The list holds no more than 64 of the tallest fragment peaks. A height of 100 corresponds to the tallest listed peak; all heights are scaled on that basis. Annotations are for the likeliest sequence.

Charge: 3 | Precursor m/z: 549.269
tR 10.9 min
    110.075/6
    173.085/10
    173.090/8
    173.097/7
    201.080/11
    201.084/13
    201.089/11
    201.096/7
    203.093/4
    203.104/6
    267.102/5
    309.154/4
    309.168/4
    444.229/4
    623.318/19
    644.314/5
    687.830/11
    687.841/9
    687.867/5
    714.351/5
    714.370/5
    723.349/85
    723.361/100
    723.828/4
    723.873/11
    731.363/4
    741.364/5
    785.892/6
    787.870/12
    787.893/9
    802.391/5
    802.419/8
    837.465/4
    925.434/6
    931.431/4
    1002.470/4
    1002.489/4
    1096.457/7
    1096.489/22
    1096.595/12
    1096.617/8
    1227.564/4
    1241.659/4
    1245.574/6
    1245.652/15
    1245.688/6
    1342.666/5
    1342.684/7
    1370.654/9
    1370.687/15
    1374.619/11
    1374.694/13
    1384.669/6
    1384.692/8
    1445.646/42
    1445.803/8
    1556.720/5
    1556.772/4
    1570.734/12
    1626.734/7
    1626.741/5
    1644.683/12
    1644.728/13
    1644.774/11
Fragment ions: 173.090 a2; 201.089 b2; 444.229 AESR internal; 623.318 y12++; 644.314 b6; 687.830 y13++; 714.351 y7-NH3; 723.349 y14++; 731.363 y7; 785.892 b15++; 787.870 y15++; 802.419 y8; 931.431 y9; 1002.489 y10; 1227.564 y12-H2O; 1245.652 y12; 1374.694 y13; 1384.692 b13; 1445.646 y14; 1556.720 y15-H2O; 1570.734 b15
Peptide matches:
  AEAESRAEAARIEGEG (confident)
Modified residues: none
Calculated mass: 1644.7703 Da
Intensity explained: 41%
Source protein: Major vault protein (MVP, Q14764)
Location: 724-739

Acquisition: Sample organism: Homo sapiens. The sample: run type: fraction series; strain: IHW09075; material: HLA-homozygous B lymphoblastoid cells; medium: RPMI with 15% fetal bovine serum and sodium pyruvate; extract: HLA-DQ-bound peptides (SPVL3 antibody affinity eluate); fraction: RP-HPLC fraction 16. Measurement was carried out with no protease digestion. Analysis was carried out on TripleTOF 5600.